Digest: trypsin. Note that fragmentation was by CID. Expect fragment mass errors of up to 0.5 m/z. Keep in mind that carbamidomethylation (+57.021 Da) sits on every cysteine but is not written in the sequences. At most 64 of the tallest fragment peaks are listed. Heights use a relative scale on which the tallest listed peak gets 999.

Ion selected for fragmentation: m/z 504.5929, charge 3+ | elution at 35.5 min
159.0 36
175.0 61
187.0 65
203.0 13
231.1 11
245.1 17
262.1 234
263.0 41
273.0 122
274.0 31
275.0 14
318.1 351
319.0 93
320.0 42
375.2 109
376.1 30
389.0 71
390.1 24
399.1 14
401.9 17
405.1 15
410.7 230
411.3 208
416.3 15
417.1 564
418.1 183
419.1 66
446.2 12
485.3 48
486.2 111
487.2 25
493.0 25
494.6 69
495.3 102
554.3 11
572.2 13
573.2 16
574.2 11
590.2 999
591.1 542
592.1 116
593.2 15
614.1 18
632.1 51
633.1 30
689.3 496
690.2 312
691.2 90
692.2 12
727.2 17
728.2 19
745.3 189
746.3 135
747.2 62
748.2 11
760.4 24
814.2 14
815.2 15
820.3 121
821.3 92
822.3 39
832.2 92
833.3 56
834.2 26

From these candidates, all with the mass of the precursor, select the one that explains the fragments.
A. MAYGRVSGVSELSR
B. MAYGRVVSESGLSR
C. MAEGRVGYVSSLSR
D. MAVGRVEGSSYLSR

Best fit: A
Series b and y, matched ions: 12 for A, 9 for B, 9 for C and 6 for D.

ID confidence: 0.99
Fragment assignments: 262.1: y2 +SR, 375.2: y3 +L, 486.2: y4-H2O, 376.1: y3 iso1